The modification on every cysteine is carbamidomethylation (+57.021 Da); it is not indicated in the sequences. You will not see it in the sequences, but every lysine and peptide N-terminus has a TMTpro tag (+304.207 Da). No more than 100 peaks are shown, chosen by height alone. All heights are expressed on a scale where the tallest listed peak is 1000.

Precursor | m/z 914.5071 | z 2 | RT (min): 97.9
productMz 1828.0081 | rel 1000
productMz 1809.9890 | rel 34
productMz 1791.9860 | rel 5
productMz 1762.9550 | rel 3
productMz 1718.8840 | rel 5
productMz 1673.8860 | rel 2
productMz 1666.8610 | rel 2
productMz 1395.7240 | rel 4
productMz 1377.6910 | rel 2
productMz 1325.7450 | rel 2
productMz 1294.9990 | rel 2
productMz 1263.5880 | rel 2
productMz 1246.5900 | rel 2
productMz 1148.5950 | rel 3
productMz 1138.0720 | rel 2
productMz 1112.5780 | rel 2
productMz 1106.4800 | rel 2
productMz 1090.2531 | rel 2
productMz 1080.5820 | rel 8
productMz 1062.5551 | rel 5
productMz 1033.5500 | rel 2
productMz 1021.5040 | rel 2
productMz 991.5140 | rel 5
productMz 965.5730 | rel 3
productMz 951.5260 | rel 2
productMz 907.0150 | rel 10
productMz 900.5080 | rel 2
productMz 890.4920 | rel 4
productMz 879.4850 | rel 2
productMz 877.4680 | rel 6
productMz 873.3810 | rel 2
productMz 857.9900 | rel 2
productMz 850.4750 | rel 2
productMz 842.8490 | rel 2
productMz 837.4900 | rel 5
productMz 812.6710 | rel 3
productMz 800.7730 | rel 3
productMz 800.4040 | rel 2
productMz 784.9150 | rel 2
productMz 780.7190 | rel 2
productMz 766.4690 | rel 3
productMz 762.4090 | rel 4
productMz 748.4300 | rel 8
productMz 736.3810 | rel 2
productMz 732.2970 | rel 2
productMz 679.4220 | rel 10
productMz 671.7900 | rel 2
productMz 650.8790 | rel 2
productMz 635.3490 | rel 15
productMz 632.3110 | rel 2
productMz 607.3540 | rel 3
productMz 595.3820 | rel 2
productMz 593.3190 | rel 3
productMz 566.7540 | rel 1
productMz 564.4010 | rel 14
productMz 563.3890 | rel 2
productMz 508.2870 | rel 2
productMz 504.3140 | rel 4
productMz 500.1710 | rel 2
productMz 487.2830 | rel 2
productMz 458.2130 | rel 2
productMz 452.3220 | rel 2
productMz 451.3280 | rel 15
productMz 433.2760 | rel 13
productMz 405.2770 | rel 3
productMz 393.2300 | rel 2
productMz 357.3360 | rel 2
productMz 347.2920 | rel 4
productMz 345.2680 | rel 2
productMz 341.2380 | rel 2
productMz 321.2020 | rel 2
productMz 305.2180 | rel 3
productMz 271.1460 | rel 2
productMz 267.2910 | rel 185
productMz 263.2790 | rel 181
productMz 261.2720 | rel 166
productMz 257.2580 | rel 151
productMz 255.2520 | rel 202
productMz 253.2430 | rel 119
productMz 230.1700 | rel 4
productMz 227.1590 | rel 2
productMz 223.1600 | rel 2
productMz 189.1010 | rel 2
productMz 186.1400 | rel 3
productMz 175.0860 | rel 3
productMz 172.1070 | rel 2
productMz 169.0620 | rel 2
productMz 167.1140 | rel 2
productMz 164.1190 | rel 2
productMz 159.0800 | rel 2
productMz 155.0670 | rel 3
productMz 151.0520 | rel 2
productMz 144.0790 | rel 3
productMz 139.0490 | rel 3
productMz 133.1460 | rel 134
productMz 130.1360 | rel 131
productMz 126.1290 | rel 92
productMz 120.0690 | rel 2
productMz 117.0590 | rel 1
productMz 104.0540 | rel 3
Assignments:
  451.3280 y1
  564.4010 y2
  679.4220 y3
  766.4690 y4
  837.4900 y5
  951.5260 y6
  1080.5820 y7
  1395.7240 y10
  433.2760 b1
  504.3140 b2
  635.3490 b3
  748.4300 b4
  877.4680 b5
  991.5140 b6
  1062.5551 b7
  1377.6910 b10
  487.2830 b2-NH3
  1246.5900 b9-H2O
  405.2770 a1
  607.3540 a3
  1828.0081 precursor
  104.0540 immonium M
  126.1290 tag reporter
  130.1360 tag reporter
  133.1460 tag reporter
First choice: QAMLENASDIK [fairly high, 90%]
Mass error: -3.3 ppm
Share of listed intensity explained: 55%
Stretches of unproven order: none

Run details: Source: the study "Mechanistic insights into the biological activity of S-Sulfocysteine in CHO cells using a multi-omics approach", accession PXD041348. Taxonomy: Cricetulus griseus. Sample conditions: run type: fraction series; strain: CHO-K1 GS; material: cells; extract: tryptic peptides, high pH reversed-phase fraction; fraction: fraction 3. Enzyme used for proteolysis: trypsin. Spectra from timsTOF Pro.